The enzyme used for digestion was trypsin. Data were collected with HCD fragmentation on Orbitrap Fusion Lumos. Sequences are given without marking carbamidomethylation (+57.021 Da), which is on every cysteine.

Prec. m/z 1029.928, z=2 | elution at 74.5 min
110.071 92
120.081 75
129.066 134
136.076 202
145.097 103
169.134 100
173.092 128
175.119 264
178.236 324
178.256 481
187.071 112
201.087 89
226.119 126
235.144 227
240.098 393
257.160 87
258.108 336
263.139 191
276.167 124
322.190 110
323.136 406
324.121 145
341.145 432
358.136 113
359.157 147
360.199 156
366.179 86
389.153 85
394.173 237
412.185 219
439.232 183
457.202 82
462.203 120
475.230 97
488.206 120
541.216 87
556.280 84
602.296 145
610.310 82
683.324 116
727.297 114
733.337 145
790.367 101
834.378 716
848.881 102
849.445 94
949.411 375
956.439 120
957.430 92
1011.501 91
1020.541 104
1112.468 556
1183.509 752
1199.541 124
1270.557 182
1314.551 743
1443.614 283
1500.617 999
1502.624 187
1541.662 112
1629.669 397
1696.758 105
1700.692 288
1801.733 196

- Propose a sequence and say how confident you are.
  EQTAEGEMAYDTMYYTR
Reliability: confident

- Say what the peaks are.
  175.119 (y1) | 276.167 (y2) | 439.232 (y3) | 602.296 (y4) | 733.337 (y5) | 834.378 (y6) | 949.411 (y7) | 1112.468 (y8) | 1183.509 (y9) | 1314.551 (y10) | 1443.614 (y11) | 1500.617 (y12) | 1629.669 (y13) | 1700.692 (y14) | 1801.733 (y15) | 258.108 (b2) | 359.157 (b3) | 240.098 (b2-H2O) | 341.145 (b3-H2O) | 412.185 (b4-H2O) | 727.297 (b7-H2O) | 145.097 (internal TA-CO) | 173.092 (internal TA) | 187.071 (internal EG) | 201.087 (internal AE) | 136.076 (imm. Y)

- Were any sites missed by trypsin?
  Count: 0.